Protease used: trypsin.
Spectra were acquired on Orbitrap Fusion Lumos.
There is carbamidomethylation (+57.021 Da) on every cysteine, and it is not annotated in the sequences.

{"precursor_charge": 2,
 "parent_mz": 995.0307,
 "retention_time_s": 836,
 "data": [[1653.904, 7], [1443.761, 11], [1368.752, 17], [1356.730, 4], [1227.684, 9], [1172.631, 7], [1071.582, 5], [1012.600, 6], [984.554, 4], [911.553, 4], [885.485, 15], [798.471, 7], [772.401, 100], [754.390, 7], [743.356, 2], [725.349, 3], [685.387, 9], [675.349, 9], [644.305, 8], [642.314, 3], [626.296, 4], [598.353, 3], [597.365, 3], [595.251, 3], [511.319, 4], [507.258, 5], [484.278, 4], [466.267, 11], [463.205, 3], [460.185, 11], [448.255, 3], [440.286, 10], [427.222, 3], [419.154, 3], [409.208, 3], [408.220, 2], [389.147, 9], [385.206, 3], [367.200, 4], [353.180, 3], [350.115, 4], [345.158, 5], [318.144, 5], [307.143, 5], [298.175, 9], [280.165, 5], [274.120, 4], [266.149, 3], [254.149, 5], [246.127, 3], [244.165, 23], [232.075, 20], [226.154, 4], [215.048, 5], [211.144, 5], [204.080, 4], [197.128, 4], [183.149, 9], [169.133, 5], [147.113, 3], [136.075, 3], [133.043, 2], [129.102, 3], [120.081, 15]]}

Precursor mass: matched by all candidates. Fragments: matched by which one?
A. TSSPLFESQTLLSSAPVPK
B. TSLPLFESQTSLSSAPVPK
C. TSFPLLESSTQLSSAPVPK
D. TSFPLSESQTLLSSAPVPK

Final answer: D, TSFPLSESQTLLSSAPVPK.

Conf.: secure
Fragment assignments: 120.081 is immonium F, 129.102 is y1-H2O, 147.113 is y1, 226.154 is y2-H2O, 244.165 is y2, 280.165 is int. PLS-H2O, 298.175 is int. PLS, 318.144 is b3-H2O, 440.286 is y4, 511.319 is y5, 598.353 is y6, 685.387 is y7, 798.471 is y8, 911.553 is y9, 1012.600 is y10, 1227.684 is y12, 1356.730 is y13, 1443.761 is y14, 1653.904 is y16